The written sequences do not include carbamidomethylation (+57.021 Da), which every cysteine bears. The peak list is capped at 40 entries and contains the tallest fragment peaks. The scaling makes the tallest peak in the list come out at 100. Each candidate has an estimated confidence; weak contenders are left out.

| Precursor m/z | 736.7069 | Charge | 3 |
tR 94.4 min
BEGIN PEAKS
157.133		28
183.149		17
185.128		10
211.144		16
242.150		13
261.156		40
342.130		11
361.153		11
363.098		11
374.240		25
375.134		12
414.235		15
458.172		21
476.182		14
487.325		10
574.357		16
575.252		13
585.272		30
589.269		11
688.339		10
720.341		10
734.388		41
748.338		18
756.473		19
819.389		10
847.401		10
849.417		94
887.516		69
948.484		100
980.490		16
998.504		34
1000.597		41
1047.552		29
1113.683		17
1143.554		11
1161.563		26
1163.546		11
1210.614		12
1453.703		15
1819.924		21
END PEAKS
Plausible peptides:
* AIGATPIMGGEYVVDCSLINK: secure
Formula: C96H158N24O31S2
Calculated mass: 2207.0966 Da
Error: +1.0 ppm
Explained intensity: 69%
Cleavages seen: 13 of 20
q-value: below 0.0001
Protein match: Peptidase A1 domain-containing protein (g.33606, A0A1B6GQU6)
Position in protein: 291-311
Neutral mass: 2207.099 Da
Order taken from the database: A1-I2, A4-T5, P6-M8, G9-E11, N20-K21
Identified fragments: 157.133 (a(2)), 183.149 (int PI-CO), 185.128 (b(2)), 211.144 (int PI), 242.150 (b(3)), 261.156 (y(2)), 361.153 (int CSL), 363.098 (int DCS), 374.240 (y(3)), 375.134 (int VDC), 414.235 (b(5)), 476.182 (int DCSL), 487.325 (y(4)), 574.357 (y(5)), 585.272 (int PIMGGE), 734.388 (y(6)), 849.417 (y(7)), 948.484 (y(8)), 980.490 (b(11)-H2O), 998.504 (b(11)), 1047.552 (y(9)), 1143.554 (b(12)-H2O), 1161.563 (b(12)), 1210.614 (y(10)), 1453.703 (y(13))

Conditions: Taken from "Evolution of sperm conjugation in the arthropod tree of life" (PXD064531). Sample details: organism: Cuerna striata; material: spermatostyles (pooled from several males); extract: SDS-PAGE gel slice, in-gel tryptic digest; fraction: gel slice 3. Protease for the digest: trypsin. Run on Orbitrap Fusion Lumos.